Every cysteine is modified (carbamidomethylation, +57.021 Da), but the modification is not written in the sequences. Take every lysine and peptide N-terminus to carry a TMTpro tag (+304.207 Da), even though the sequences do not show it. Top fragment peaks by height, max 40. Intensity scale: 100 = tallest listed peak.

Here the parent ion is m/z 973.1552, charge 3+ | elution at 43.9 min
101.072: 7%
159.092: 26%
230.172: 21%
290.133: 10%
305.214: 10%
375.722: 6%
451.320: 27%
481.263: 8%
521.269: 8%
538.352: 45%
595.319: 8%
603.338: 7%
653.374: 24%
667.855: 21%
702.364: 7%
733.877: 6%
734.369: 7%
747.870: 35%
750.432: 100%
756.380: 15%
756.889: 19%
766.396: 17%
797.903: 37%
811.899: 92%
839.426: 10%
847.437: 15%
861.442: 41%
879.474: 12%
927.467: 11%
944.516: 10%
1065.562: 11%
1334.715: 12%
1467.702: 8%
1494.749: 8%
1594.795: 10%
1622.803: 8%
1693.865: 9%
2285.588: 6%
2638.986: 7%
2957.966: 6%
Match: LEREEIMECQVMWEPDSK
Probability: 99%
Not ruled out: n/a
Mass error: +4.1 ppm; Share of listed intensity explained: 69%; Organism: Mus musculus; Neutral mass: 2916.444 Da; Order taken from the database: L1-E5, I6-M7
Fragment annotation: 101.072 (imm(Q)), 159.092 (imm(W)), 305.214 (whole tag), 375.722 (y4++), 451.320 (y1), 481.263 (b5++), 538.352 (y2), 603.338 (b7++), 653.374 (y3), 667.855 (b8++), 747.870 (b9++), 750.432 (y4), 811.899 (b10++), 861.442 (b11++), 879.474 (y5), 944.516 (b5-NH3), 1065.562 (y6), 1334.715 (b8), 1494.749 (b9), 1594.795 (a10), 1622.803 (b10)

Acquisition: Source species: Mus musculus. Sample conditions: material: medial prefrontal cortex. Digestion enzyme: trypsin. MS instrument: Orbitrap Fusion Lumos.